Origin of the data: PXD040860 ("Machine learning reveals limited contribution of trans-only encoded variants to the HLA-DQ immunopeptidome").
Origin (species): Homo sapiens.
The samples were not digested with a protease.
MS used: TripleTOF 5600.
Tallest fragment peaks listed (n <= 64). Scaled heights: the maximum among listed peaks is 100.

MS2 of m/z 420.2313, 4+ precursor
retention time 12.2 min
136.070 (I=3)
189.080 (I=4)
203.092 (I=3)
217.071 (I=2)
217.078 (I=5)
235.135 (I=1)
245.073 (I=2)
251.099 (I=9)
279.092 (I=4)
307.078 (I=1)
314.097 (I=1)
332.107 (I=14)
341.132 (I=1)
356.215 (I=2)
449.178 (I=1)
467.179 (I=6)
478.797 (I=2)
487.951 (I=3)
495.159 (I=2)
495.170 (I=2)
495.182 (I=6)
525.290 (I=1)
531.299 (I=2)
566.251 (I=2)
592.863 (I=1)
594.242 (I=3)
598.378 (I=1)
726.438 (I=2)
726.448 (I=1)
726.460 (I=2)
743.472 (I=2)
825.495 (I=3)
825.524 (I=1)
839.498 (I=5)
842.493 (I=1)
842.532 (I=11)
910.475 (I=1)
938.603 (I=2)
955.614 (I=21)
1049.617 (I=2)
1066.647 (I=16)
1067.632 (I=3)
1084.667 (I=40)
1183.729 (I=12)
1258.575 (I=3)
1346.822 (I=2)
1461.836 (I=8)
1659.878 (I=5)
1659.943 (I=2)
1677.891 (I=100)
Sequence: SEDYVELVQRKRVG - 99%
Chemical formula: C72H120N22O24 | Cleavages seen: 7 of 13 | From protein: Multifunctional procollagen lysine hydroxylase and glycosyltransferase LH3 (PLOD3, O60568) | Observed mass: 1676.896 Da | Residues whose order the peaks leave open: S1-E2, Q9-G14
Assignments:
1677.891 → prec
1084.667 → y9
955.614 → y8
1066.647 → y9-H2O
332.107 → b3
1183.729 → y10
842.532 → y7
1461.836 → y12
467.179 → a4
217.078 → b2
189.080 → a2
825.495 → y7-NH3
487.951 → y12³⁺
594.242 → b5
1067.632 → y9-NH3
495.170 → b4
743.472 → y6
938.603 → y8-NH3
566.251 → a5
726.438 → y6-NH3
245.073 → internal-ED
1346.822 → y11
314.097 → b3-H2O
598.378 → y5-NH3